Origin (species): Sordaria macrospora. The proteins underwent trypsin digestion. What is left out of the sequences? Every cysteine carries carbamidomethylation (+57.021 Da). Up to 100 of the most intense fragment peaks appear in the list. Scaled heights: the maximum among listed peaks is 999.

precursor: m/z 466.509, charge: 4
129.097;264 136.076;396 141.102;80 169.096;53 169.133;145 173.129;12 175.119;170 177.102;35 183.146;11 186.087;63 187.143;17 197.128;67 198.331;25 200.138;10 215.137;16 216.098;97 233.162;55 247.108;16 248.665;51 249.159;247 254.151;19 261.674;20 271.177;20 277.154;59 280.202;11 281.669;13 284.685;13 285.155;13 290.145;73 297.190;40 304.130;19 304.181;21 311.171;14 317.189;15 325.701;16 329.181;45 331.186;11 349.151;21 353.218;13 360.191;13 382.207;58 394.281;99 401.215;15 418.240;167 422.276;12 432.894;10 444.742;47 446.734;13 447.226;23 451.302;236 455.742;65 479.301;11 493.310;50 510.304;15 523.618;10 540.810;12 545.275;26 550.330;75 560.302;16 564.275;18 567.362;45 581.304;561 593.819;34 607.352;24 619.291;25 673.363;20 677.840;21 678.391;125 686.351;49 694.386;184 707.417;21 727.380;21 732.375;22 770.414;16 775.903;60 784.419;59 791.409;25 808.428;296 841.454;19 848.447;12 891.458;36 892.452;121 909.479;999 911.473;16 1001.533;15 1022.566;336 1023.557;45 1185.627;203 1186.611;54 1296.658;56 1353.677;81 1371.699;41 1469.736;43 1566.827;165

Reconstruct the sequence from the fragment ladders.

The precursor, m/z 466.509 with charge state 4+, has neutral mass 1862.007 Da.

y ladder, starting at 19.018 for water plus a proton, read from the C-terminus:
y1 175.119: +156.101 = R
y2 290.145: +115.026 = D
y3 418.240: +128.095 = K
y4 581.304: +163.064 = Y
y5 694.386: +113.082 = L/I
y6 808.428: +114.042 = N
y7 909.479: +101.051 = T
y8 1022.566: +113.087 = L/I
y9 1185.627: +163.061 = Y
y 1566.827: +381.200 = a gap that this step does not resolve
Taking the last y ion from MH+ leaves 296.19 = a gap that this step does not resolve

Beginning at a proton (1.007), read the b ions from the N-terminus:
b2 169.096: +168.089 = possibly A + P
b3 297.190: +128.094 = K
b5 493.310: +196.120 = possibly P + V
b6 550.330: +57.020 = G
b7 678.391: +128.061 = Q
b8 841.454: +163.063 = Y

The steps fix [168.089 Da]K[196.120 Da]GQYLTNLYKDR, where a mass stands for residues that they leave open. L stands for leucine or isoleucine, which have the same mass.

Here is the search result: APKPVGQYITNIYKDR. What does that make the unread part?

168.089 = AP (calculated 168.090)
196.120 = PV (calculated 196.121)
Total: 1862.005 Da calculated, 1862.007 Da from the precursor.

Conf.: 0.99
Identified fragments:
136.08,Imm-Y
141.10,a2
169.10,b2
169.13,int(PV-CO)
175.12,y1
186.09,int(GQ)
187.14,int(IT-CO)
197.13,int(PV)
215.14,int(IT)
216.10,int(TN)
249.16,int(YI-CO)
254.15,int(PVG)
277.15,int(YI)
285.16,int(VGQ)
290.15,y2
297.19,b3
311.17,int(ITN-H2O)
329.18,int(ITN)
331.19,b7-NH3++
349.15,int(GQY)
382.21,int(PVGQ)
401.22,y3-NH3
418.24,y3
422.28,int(PKPV)
446.73,y7-NH3++
493.31,b5
550.33,b6
564.28,y4-NH3
581.30,y4
607.35,int(PKPVGQ)
678.39,b7
694.39,y5
791.41,y6-NH3
808.43,y6
841.45,b8
891.46,y7-H2O
892.45,y7-NH3
909.48,y7
1022.57,y8
1185.63,y9
1296.66,y10-NH3
1353.68,y11-NH3
1566.83,y13